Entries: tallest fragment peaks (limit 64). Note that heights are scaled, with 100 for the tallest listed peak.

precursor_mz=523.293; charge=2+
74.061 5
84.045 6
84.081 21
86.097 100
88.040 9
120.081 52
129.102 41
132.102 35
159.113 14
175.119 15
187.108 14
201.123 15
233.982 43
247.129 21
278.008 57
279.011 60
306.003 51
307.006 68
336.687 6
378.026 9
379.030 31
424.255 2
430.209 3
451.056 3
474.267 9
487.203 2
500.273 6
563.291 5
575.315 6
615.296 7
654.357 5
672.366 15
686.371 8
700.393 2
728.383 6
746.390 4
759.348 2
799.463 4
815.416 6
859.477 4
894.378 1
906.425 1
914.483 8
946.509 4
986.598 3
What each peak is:
ion	m/z
y(1) +I	132.102
y(2) +D	247.129
y(6)	746.390
y(7) +I	859.477
y(8) +S	946.509
b(2) +VS	187.108
b(6)	686.371
b(7) +L	799.463
b(8) +D	914.483
y(6)-H2O	728.383
a(2)	159.113
internal-EELD	487.203
internal-IKEE	500.273
imm(E-H2O)	84.045
imm(K-NH3)	84.081
imm(L/I)	86.097
imm(D)	88.040
Ranking: {"VSIKEELDI": 0.99}
PTMs: none
Calculated monoisotopic mass: 1044.5703 Da
Bond coverage: 6 of 8
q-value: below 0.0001
Precursor neutral mass: 1044.571 Da
Residues the ladder does not order: K4-E6

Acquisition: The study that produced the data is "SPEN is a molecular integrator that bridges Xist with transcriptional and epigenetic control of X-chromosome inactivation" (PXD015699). The sample analysed here came from Mus musculus. Experimental condition: material: nuclear extract; extract: GFP-trap immunoprecipitate. Cleavage enzyme: trypsin. MS2 spectra: HCD, acquired on Q Exactive HF-X.